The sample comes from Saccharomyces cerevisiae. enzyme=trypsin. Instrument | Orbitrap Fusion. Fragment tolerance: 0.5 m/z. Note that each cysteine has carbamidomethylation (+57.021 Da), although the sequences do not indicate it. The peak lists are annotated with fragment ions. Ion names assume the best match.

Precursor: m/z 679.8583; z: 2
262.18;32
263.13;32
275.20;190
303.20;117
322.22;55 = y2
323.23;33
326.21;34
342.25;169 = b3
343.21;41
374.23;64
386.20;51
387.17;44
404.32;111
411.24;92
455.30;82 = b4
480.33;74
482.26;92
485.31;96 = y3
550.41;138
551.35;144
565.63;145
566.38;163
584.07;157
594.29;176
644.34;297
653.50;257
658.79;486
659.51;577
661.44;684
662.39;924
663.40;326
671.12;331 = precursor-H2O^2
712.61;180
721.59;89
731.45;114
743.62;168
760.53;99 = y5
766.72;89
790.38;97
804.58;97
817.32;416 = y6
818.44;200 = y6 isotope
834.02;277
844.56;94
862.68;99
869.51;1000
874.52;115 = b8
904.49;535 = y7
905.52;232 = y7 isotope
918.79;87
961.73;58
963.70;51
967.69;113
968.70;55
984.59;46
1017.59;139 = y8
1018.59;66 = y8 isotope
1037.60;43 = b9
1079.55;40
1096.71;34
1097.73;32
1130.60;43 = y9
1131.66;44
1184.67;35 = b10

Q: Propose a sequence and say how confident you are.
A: IDLLSGQFYFR (99%)

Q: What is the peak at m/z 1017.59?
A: What appears at m/z 1017.59 is y8, namely the last 8 residues (LSGQFYFR), charge 1+.

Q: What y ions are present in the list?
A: y2, y3, y5, y6, y7, y8 and y9.